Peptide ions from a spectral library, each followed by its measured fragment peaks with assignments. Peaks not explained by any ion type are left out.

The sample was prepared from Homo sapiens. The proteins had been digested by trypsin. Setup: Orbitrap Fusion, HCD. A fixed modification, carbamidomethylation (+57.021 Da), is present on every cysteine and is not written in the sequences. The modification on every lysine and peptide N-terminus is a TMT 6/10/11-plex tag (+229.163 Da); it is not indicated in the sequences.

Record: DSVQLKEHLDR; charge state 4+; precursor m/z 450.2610
101.07 19 Imm-Q
102.06 5 Imm-E
110.07 42 Imm-H
175.12 47 y1
230.17 62 whole tag
251.15 5 internal HL
270.65 18 y4²⁺
273.12 6 y2-NH3
290.15 14 y2
345.20 19 b1
380.56 6 y7³⁺
403.23 46 y3
414.22 10 b2-H2O
432.23 100 b2
445.76 6 precursor-H2O⁴⁺
446.01 19 precursor-NH3⁴⁺
446.26 14 precursor-NH3⁴⁺ M+1
471.35 9 internal LK
487.31 11 internal KE
503.30 23 a3
513.29 6 b3-H2O
513.80 57 y6²⁺
531.30 84 b3
540.29 38 y4
556.84 6 b6-NH3²⁺
557.34 6 b6-NH3²⁺ M+1
561.33 6 y7-H2O²⁺
565.35 30 b6²⁺
570.34 54 y7²⁺
582.38 8 internal LKE-H2O
600.39 7 internal LKE
621.36 9 b7-NH3²⁺
625.36 8 y8-H2O²⁺
625.86 26 y8-NH3²⁺
629.87 31 b7²⁺
631.36 5 a4
634.37 31 y8²⁺
651.32 10 y5-H2O
659.36 51 b4
669.33 32 y5
727.42 5 y10²⁺
Match probability: 99%

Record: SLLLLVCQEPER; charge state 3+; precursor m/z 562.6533
102.05 2 Imm-E
133.04 8 Imm-C(cam)
175.12 12 y1
227.10 2 internal EP
227.18 2 internal LL
230.17 7 whole tag
258.11 1 internal QE
260.11 2 internal VC
289.10 6 internal CQ
317.20 3 b1
384.19 10 y3-NH3
400.67 3 y6-H2O²⁺
401.17 1 y6-NH3²⁺
401.21 33 y3
402.29 2 a2
409.68 7 y6²⁺
418.14 3 internal CQE
430.29 14 b2
512.25 2 y4-H2O
515.37 3 a3
530.26 14 y4
543.37 54 b3
628.46 5 a4
640.30 3 y5-H2O
641.29 8 y5-NH3
656.46 100 b4
658.32 28 y5
741.54 4 a5
769.54 63 b5
801.32 7 y6-NH3
818.35 73 y6
840.61 2 a6
868.61 14 b6
900.39 2 y7-NH3
917.42 40 y7
1030.50 10 y8
Match probability: 99%

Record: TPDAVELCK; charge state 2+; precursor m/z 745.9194
213.09 3 internal PD
230.17 87 whole tag
284.12 11 internal PDA
303.22 33 a1
331.22 97 b1
376.28 38 y1
383.19 5 internal PDAV
512.24 4 internal PDAVE
536.31 31 y2
543.30 50 b3
580.81 5 y8²⁺
614.33 14 b4
649.39 29 y3
685.41 4 a5
713.41 13 b5
736.91 25 precursor-H2O²⁺
778.43 31 y4
842.45 21 b6
877.50 14 y5
948.54 44 y6
955.53 14 b7
1063.57 7 y7
1115.56 6 b8
1116.57 8 b8 M+1
1160.62 100 y8
Match probability: 99%